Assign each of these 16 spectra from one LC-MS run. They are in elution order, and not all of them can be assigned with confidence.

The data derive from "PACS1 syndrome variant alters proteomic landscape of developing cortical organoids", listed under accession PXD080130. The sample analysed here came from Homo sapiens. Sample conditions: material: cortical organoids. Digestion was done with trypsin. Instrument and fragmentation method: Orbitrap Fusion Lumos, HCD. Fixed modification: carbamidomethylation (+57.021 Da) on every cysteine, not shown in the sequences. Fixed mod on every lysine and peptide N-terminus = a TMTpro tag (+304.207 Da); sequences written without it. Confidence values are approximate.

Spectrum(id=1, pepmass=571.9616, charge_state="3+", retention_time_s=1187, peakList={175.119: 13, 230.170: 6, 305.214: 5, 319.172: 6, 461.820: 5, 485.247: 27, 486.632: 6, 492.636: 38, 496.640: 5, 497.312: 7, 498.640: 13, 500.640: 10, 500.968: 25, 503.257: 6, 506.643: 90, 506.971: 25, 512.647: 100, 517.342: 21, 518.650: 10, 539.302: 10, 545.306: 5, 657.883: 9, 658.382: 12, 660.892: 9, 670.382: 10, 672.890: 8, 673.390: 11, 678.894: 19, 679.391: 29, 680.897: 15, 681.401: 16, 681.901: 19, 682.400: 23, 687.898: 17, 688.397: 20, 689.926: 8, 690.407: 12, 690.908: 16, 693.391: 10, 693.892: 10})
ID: AKRS[Phospho]PS[Phospho]GSR (confidence 0.80); else AKRS[Phospho]PSGS[Phospho]R (confidence 0.05)
From protein: U2 snRNP-associated SURP motif-containing protein (U2SURP, O15042)
Protein positions: 982-990
Fragment ions for the first candidate: y1 175.119; whole tag 305.214; y3 319.172; y5-H3PO4 485.247; b4-H3PO4 2+ 517.342; precursor-H3PO4 3+ 539.302

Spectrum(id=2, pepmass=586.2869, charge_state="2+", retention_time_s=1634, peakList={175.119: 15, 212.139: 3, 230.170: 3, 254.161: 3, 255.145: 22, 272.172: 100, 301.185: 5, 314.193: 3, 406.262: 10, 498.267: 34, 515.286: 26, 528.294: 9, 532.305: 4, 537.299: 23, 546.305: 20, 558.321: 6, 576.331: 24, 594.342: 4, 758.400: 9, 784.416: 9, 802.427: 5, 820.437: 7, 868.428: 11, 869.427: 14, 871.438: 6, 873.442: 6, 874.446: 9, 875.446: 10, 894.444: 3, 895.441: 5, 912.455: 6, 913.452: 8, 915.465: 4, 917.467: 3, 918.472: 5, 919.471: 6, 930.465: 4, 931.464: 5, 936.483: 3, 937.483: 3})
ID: TTS[Phospho]PEPR (confidence 0.75); else TT[Phospho]SPEPR (confidence 0.20)
From protein: Chromosome alignment-maintaining phosphoprotein 1 (CHAMP1, Q96JM3)
Protein positions: 273-279
Fragment ions for the first candidate: y1 175.119; y2-H2O 254.161; y2-NH3 255.145; y2 272.172; b1 406.262; y4 498.267; precursor-H3PO4 2+ 537.299; b3-H3PO4 576.331; b5-H3PO4 802.427

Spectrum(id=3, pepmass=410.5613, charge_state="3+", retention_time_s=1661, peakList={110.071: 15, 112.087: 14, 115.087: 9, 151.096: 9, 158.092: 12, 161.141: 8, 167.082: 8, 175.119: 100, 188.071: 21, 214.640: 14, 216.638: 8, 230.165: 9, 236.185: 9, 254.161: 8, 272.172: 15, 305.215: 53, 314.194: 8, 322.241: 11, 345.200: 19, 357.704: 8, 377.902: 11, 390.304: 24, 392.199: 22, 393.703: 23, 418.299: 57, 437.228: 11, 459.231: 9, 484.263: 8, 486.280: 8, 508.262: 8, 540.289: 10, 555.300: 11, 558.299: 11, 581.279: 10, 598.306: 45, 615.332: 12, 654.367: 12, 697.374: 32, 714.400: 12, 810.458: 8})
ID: LVNS[Phospho]TRR (confidence 0.85); else LVNST[Phospho]RR (confidence 0.15)
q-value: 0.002
From protein: SAM and SH3 domain-containing protein 1 (SASH1, O94885)
Protein positions: 264-270
Fragment ions for the first candidate: imm. R-NH3 112.087; y1-NH3 158.092; y1 175.119; y3 2+ 216.638; whole tag 305.215; y2-NH3 314.194; y6-H3PO4 2+ 357.704; precursor-H3PO4 3+ 377.902; a1 390.304; b1 418.299; y5-H3PO4 615.332; y6-H3PO4 714.400

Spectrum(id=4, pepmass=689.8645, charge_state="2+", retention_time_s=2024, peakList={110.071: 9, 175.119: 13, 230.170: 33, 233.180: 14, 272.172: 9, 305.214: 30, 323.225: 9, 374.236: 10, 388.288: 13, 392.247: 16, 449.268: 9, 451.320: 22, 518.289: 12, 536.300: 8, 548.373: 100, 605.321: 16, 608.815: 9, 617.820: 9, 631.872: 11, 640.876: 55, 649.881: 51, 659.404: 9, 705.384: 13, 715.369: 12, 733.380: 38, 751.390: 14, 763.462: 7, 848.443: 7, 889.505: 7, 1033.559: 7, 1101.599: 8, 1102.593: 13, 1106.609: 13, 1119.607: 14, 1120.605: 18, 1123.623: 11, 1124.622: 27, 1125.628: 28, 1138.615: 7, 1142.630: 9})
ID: SGS[Phospho]SQPK (confidence 0.65); else SGSS[Phospho]QPK (confidence 0.35)
From protein: Serine/arginine repetitive matrix protein 2 (SRRM2, Q9UQ35)
Protein positions: 799-805
Fragment ions for the first candidate: whole tag 305.214; b1 392.247; b2 449.268; y1 451.320; b3-H3PO4 518.289; y2 548.373; b4-H3PO4 605.321; precursor-H3PO4 2+ 640.876; y3-NH3 659.404; b5-H3PO4 733.380; y4 763.462; y6-H3PO4 889.505

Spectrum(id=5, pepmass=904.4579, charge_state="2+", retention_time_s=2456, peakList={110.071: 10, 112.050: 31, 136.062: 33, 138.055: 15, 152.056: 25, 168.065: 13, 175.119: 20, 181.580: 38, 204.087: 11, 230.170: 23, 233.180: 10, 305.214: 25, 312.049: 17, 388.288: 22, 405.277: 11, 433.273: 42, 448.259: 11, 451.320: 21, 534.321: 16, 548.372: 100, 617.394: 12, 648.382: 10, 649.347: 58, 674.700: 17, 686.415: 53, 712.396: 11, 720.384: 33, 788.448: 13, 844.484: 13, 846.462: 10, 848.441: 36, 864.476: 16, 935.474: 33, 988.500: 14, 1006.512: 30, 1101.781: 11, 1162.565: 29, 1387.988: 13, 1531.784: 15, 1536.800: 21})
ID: QTDAQSASS[Phospho]PK (confidence 0.98)
From protein: Glutamate receptor-interacting protein 1 (GRIP1, Q9Y3R0)
Protein positions: 754-764
Fragment ions: whole tag 305.214; a1 405.277; b1 433.273; y1 451.320; b2 534.321; y2 548.372; y3-H3PO4 617.394; b3 649.347; b4 720.384; b5 848.441; b6 935.474; b7-H2O 988.500; b7 1006.512; b9-H3PO4 1162.565

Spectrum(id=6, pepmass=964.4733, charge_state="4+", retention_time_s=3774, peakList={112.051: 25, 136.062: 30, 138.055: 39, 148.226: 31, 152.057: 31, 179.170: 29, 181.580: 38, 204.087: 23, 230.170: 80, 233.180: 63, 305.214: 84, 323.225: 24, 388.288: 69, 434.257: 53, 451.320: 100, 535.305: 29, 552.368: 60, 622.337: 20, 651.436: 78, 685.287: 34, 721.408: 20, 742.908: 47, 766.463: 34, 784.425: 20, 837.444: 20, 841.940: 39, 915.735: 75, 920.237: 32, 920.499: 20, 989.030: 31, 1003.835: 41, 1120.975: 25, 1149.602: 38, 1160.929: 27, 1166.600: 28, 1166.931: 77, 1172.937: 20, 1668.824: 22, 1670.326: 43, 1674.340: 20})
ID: ETSVSKEDT[Phospho]DHEEKAS[Phospho]NEDVTK (confidence 0.80); else ETSVS[Phospho]KEDTDHEEKAS[Phospho]NEDVTK (confidence 0.20)
From protein: PC4 and SFRS1-interacting protein (PSIP1, O75475)
Protein positions: 114-135
Fragment ions for the first candidate: whole tag 305.214; b1 434.257; y1 451.320; b2 535.305; y2 552.368; b3 622.337; y3 651.436; b4 721.408; b8 2+ 742.908; y4 766.463; b9-H3PO4 2+ 784.425; b10-H3PO4 2+ 841.940; y11-H3PO4 2+ 920.499; y12-H3PO4 2+ 989.030; y8-H3PO4 1149.602

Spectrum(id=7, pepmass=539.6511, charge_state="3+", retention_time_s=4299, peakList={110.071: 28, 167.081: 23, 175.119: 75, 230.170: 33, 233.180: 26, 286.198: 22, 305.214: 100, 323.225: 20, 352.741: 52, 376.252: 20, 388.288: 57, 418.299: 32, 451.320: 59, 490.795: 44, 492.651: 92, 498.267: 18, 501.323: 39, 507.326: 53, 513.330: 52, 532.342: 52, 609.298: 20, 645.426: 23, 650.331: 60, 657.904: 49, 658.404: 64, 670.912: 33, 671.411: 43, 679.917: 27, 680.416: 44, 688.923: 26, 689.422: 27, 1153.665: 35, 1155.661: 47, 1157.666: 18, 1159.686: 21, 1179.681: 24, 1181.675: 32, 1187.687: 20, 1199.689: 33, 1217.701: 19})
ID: LNLTS[Phospho]PKR (confidence 0.75); else LNLT[Phospho]SPKR (confidence 0.15)
From protein: Ankyrin repeat and KH domain-containing protein 1 (ANKHD1, Q8IWZ3)
Protein positions: 1675-1682
Fragment ions for the first candidate: y1 175.119; whole tag 305.214; y3 2+ 352.741; b1 418.299; b2 532.342; b3 645.426

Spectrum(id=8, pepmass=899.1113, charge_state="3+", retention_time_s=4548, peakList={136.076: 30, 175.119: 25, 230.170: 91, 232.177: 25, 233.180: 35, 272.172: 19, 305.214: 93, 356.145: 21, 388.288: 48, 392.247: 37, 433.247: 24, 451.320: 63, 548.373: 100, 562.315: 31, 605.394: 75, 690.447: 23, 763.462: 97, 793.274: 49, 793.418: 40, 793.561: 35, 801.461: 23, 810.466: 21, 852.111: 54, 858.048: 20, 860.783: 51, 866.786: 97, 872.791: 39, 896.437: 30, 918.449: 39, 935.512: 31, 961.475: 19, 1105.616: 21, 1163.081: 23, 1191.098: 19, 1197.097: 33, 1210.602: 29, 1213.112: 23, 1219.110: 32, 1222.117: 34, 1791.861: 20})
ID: STS[Phospho]FRQGPEESGLGDGTGPK (confidence 0.60); else ST[Phospho]SFRQGPEESGLGDGTGPK (confidence 0.15); else STSFRQGPEES[Phospho]GLGDGTGPK (confidence 0.10)
From protein: Unconventional myosin-XVIIIa (MYO18A, Q92614)
Protein positions: 726-745
Fragment ions for the first candidate: whole tag 305.214; PEE internal 356.145; b1 392.247; b5-H3PO4 2+ 433.247; y1 451.320; y2 548.373; b3-H3PO4 562.315; y3 605.394; y5 763.462; y7 935.512; y9 1105.616

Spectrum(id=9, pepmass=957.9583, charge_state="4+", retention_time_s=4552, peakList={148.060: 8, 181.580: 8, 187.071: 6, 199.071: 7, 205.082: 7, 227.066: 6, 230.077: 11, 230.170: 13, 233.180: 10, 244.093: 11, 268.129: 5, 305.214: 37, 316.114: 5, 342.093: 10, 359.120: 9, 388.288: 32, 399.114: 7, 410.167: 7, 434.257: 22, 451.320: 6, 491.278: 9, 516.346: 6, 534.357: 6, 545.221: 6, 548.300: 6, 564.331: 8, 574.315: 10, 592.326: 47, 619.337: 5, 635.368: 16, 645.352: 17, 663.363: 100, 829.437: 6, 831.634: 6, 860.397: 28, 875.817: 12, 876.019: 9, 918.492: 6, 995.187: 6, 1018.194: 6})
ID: EGTAPS[Phospho]ENGETKAEEAQKTESVDNEGE (confidence 0.35); else EGTAPSENGETKAEEAQKTES[Phospho]VDNEGE (confidence 0.25); else EGTAPSENGETKAEEAQKT[Phospho]ESVDNEGE (confidence 0.15); else EGTAPSENGET[Phospho]KAEEAQKTESVDNEGE (confidence 0.15)
From protein: High mobility group nucleosome-binding domain-containing protein 3 (HMGN3, Q15651)
Protein positions: 73-99
Fragment ions for the first candidate: y1 148.060; y2-H2O 187.071; y2 205.082; DN internal 230.077; EN internal 244.093; whole tag 305.214; y3-H2O 316.114; DNE internal 359.120; b1 434.257; b2 491.278; TK-H2O internal 516.346; TK internal 534.357; a3 564.331; b3-H2O 574.315; b3 592.326; a4 635.368; b4-H2O 645.352; b4 663.363; b6-H3PO4 829.437

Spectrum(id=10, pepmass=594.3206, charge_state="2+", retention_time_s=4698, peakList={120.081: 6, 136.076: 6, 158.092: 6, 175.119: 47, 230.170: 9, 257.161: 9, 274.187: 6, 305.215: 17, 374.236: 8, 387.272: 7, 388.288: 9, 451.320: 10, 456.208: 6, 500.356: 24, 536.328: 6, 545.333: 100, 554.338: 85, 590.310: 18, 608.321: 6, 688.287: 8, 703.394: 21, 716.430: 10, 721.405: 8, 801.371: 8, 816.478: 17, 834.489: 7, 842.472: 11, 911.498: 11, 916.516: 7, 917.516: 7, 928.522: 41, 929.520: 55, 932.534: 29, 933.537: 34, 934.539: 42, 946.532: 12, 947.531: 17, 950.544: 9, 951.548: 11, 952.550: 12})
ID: S[Phospho]SELLVR (confidence 0.98)
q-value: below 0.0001
From protein: Kinesin light chain 4 (KLC4, Q9NSK0)
Protein positions: 565-571
Fragment ions: y1-NH3 158.092; y1 175.119; y2-NH3 257.161; y2 274.187; whole tag 305.215; y3 387.272; y4 500.356; precursor-H3PO4 2+ 545.333; b3-H3PO4 590.310; b3 688.287; b4-H3PO4 703.394; y6 716.430; b4 801.371; b5-H3PO4 816.478

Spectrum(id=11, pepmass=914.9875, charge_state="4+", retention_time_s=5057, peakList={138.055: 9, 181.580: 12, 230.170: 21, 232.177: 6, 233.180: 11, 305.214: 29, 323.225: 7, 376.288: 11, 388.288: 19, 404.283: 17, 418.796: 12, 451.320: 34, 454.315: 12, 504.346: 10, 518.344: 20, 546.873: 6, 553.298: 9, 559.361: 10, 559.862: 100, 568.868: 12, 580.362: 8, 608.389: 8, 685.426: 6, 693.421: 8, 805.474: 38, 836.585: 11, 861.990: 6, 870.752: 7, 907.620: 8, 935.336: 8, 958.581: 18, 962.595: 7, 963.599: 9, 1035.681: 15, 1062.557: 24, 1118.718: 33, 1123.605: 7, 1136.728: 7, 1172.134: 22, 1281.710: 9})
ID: VKAQT[Phospho]PPGPSLSGSKS[Phospho]PCPQEK (confidence 0.65); else VKAQT[Phospho]PPGPSLSGS[Phospho]KSPCPQEK (confidence 0.10); else VKAQT[Phospho]PPGPSLS[Phospho]GSKSPCPQEK (confidence 0.10); else VKAQT[Phospho]PPGPS[Phospho]LSGSKSPCPQEK (confidence 0.10)
From protein: Serine/arginine repetitive matrix protein 2 (SRRM2, Q9UQ35)
Protein positions: 999-1020
Fragment ions for the first candidate: whole tag 305.214; a1 376.288; b1 404.283; b2 2+ 418.796; y1 451.320; b3 2+ 454.315; KA internal 504.346; b4 2+ 518.344; b5-H3PO4 2+ 559.862; y2 580.362; b6-H3PO4 2+ 608.389; b8-H3PO4 2+ 685.426; y4 805.474; b2 836.585; b3 907.620; b4 1035.681; y6 1062.557; b5-H3PO4 1118.718; y16-H3PO4 2+ 1123.605; y17-H3PO4 2+ 1172.134

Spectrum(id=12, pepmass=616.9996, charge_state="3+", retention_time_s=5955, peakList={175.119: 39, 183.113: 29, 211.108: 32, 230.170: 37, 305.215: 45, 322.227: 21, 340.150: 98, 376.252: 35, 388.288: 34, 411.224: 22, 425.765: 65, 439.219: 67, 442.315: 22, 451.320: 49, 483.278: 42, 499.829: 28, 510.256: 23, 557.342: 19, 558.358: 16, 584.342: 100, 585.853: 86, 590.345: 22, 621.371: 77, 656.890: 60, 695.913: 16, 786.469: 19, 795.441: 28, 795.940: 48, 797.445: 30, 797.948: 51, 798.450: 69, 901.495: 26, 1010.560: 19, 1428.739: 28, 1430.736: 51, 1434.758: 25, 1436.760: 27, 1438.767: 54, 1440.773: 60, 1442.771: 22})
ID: ALS[Phospho]LDDKGWR (confidence 0.99)
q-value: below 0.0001
From protein: Phosphatidylinositol polyphosphate 5-phosphatase type IV (INPP5E, Q9NRR6)
Protein positions: 83-92
Fragment ions: y1 175.119; whole tag 305.215; b1 376.252; y4 2+ 425.765; y5 2+ 483.278; b3-H3PO4 558.358; precursor-H3PO4 3+ 584.342; b8-H3PO4 2+ 695.913; b5-H3PO4 786.469; b6-H3PO4 901.495

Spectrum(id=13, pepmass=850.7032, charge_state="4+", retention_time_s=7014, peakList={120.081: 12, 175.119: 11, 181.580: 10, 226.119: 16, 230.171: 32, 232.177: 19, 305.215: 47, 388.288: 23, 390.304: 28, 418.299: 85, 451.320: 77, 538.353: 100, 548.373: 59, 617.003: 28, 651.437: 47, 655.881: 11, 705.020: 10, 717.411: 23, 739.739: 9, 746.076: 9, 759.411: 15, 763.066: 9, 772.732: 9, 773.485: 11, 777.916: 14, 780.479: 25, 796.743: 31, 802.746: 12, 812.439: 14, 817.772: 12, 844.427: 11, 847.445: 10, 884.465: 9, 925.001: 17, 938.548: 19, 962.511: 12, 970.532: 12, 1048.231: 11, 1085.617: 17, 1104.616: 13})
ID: LPSDTEKEDRS[Phospho]PSAIFSAELSK (confidence 0.85)
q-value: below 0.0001
From protein: Reticulon-4 (RTN4, Q9NQC3)
Protein positions: 981-1002
Fragment ions: imm. F 120.081; whole tag 305.215; a1 390.304; b1 418.299; y1 451.320; y2 538.353; y3 651.437; b4 717.411; y4 780.479; b9 2+ 812.439; b11-H3PO4 2+ 925.001; y6 938.548; PSDTEK internal 962.511; y7 1085.617

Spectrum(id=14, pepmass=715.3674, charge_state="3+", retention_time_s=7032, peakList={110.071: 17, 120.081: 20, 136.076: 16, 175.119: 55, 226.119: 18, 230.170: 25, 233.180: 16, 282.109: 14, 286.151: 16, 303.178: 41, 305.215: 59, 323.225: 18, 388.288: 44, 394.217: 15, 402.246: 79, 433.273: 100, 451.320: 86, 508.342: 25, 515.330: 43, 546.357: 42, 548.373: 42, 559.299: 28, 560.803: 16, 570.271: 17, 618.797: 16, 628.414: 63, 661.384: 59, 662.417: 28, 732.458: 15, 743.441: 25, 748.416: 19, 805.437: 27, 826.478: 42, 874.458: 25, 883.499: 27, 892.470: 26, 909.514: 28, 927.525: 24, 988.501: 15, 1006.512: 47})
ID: QIDSGSNLTT[Phospho]DLIVQR (confidence 0.95); else QIDSGSNLT[Phospho]TDLIVQR (confidence 0.05)
From protein: Ethanolamine-phosphate cytidylyltransferase (PCYT2, Q99447)
Protein positions: 333-348
Fragment ions for the first candidate: y1 175.119; y2-NH3 286.151; y2 303.178; whole tag 305.215; y3 402.246; b1 433.273; y4 515.330; b2 546.357; y5 628.414; b3 661.384; y6 743.441; b4 748.416; b5 805.437; y7-H3PO4 826.478; b6-H2O 874.458; b6 892.470; y8-H3PO4 927.525; b7-H2O 988.501; b7 1006.512

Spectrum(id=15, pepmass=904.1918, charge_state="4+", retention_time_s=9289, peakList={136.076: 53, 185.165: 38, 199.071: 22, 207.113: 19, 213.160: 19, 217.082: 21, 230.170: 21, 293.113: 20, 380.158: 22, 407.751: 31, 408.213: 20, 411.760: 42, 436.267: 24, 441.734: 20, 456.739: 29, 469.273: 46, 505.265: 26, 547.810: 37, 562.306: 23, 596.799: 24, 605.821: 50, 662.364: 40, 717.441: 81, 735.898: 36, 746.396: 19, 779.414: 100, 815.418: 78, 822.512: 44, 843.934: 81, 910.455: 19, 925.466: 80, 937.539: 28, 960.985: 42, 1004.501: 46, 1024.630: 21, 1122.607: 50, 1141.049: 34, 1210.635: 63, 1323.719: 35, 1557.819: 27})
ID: SS[Phospho]ASSTFTSVPSMGIGMMFSTPTDNTKR (confidence 0.20); else SSAS[Phospho]STFTSVPSMGIGMMFSTPTDNTKR (confidence 0.15); else S[Phospho]SASSTFTSVPSMGIGMMFSTPTDNTKR (confidence 0.10); else SSASS[Phospho]TFTSVPSMGIGMMFSTPTDNTKR (confidence 0.05)
Fragment ions for the first candidate: y4 2+ 411.760; y5 2+ 469.273; y9 2+ 662.364; y10 2+ 735.898; y4 822.512; y5 937.539; y9 1323.719

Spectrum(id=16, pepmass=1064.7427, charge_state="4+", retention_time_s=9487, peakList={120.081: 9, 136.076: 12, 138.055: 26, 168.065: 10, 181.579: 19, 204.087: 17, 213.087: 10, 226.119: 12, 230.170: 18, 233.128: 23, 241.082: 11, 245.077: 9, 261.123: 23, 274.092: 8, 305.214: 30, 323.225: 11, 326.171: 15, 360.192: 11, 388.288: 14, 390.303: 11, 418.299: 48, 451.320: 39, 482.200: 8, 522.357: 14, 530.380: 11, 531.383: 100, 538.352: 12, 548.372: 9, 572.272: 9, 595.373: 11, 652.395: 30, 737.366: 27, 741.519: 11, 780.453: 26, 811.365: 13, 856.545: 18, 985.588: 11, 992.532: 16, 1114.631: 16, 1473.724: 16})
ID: LIPLDEECSM[Oxidation]DETPYVETLEPGGSGGS[Phospho]PDGAGGSK (confidence 0.70); else LIPLDEECSM[Oxidation]DETPYVETLEPGGS[Phospho]GGSPDGAGGSK (confidence 0.15)
From protein: Serine/threonine-protein phosphatase 1 regulatory subunit 10 (PPP1R10, Q96QC0)
Protein positions: 519-553
Fragment ions for the first candidate: imm. Y 136.076; PD internal 213.087; PY-CO internal 233.128; DE internal 245.077; PY internal 261.123; whole tag 305.214; PLD internal 326.171; PYV internal 360.192; a1 390.303; b1 418.299; y1 451.320; b2 531.383; y2 538.352; y3 595.373; y4 652.395; y15-H3PO4 2+ 737.366; b4 741.519; y6 780.453; b5 856.545; b6 985.588; y8 992.532; b7 1114.631; y15-H3PO4 1473.724